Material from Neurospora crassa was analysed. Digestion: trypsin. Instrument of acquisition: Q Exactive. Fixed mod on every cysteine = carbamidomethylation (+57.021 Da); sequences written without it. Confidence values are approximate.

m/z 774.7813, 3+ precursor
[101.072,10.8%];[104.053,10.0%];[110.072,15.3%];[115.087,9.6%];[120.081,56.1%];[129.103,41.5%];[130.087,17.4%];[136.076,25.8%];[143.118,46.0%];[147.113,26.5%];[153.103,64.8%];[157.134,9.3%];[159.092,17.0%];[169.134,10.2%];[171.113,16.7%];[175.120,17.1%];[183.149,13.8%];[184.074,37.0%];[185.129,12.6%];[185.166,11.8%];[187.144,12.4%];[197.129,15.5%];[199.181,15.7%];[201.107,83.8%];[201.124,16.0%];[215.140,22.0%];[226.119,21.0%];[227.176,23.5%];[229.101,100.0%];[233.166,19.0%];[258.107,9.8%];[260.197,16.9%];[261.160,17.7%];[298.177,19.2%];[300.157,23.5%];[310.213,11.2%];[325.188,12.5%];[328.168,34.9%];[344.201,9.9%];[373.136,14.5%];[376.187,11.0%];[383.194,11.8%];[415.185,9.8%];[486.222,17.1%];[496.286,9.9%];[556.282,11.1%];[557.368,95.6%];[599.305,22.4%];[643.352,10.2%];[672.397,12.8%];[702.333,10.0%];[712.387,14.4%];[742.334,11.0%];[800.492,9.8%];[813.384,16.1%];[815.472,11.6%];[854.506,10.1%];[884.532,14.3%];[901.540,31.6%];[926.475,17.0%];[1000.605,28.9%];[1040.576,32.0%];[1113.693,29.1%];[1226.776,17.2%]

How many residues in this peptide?
Length: 22 residues.

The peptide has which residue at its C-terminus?
Lysine (K)

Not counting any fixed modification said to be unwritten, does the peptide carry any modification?
No, nothing to report.

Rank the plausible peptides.
GIPMVLDADALLLVTKDPSLIK (near certain)

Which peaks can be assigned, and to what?
  147.113 y(1)
  260.197 y(2)
  187.144 y(3)^2+
  557.368 y(5)
  672.397 y(6)
  800.492 y(7)
  901.540 y(8)
  1000.605 y(9)
  1113.693 y(10)
  1226.776 y(11)
  171.113 b(2)
  129.103 y(1)-H2O
  130.087 y(1)-NH3
  153.103 b(2)-H2O
  143.118 a(2)
  258.107 int(ADA)
  298.177 int(PSL)
  300.157 int(LDA)
  328.168 int(PMV)
  344.201 int(MVL)
  373.136 int(DADA)
  415.185 int(LDAD)
  556.282 int(PMVLD)
  104.053 M immonium